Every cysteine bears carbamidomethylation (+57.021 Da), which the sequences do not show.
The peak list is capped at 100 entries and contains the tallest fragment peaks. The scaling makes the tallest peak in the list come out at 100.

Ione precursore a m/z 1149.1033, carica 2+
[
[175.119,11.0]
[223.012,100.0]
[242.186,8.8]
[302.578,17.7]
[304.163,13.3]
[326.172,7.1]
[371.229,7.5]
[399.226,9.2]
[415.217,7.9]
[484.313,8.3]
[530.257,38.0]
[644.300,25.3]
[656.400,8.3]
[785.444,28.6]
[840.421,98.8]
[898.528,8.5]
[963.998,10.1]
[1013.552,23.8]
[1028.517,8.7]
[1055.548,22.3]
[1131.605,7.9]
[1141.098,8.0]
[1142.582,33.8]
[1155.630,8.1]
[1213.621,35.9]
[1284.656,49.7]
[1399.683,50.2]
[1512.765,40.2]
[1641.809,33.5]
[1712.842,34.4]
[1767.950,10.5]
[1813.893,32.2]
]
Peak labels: y1 = 175.119, b2 = 242.186, y2 = 304.163, b3 = 371.229, int(ELTA) = 415.217, b4 = 484.313, y4 = 530.257, y5 = 644.300, b6 = 656.400, b7 = 785.444, y7 = 840.421, b8 = 898.528, y18^2+ = 963.998, b9 = 1013.552, y19^2+ = 1028.517, y9 = 1055.548, y10 = 1142.582, b11 = 1155.630, y11 = 1213.621, y12 = 1284.656, y13 = 1399.683, y14 = 1512.765, y15 = 1641.809, y16 = 1712.842, b17 = 1767.950, y17 = 1813.893
Best hit: IKELTAELDAASSKPVNPEER
How sure: very strong
Modified residues: none | Elemental formula: C98H165N27O36 | Theoretical neutral mass: 2296.1911 Da | Precursor error: +0.4 ppm | Share of listed intensity explained: 81% | Protein match: Carbonic anhydrase (KK1_012447, A0A151TGL4) | Residues: 31-51 | Measured neutral mass: 2296.192 Da | Residues whose order the peaks leave open: I1-K2, S13-K14, P15-V16, P18-E19

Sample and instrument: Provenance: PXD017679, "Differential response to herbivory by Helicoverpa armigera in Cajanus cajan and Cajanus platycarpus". Taxonomy: Cajanus cajan. The proteins underwent trypsin digestion. The instrument in this experiment was Q Exactive HF.